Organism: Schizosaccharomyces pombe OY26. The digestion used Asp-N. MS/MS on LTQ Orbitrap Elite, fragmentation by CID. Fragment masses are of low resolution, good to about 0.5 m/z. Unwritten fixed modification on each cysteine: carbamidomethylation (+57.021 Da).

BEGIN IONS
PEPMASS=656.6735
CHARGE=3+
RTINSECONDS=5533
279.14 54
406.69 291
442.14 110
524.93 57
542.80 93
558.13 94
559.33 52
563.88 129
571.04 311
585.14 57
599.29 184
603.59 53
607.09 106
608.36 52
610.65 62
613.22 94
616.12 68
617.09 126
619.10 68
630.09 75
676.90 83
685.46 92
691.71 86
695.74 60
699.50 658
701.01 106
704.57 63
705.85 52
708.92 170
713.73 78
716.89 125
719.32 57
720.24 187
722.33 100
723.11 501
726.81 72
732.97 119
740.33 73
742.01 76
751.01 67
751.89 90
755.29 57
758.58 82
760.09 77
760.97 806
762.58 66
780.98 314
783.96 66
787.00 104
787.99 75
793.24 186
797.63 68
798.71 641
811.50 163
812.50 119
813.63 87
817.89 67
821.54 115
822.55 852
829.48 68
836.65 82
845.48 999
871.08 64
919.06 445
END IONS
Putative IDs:
- DGQKLQGAATAKEVYEFL (90%)
Modifications: none | Chemical formula: C88H138N22O29 | Precursor error: -0.7 ppm | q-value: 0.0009 | Observed mass: 1966.999 Da
Ion assignments: 279.14 -> y2, 571.04 -> y4, 699.50 -> b14++, 780.98 -> b15++, 836.65 -> b16-H2O++, 845.48 -> b16++, 919.06 -> b17++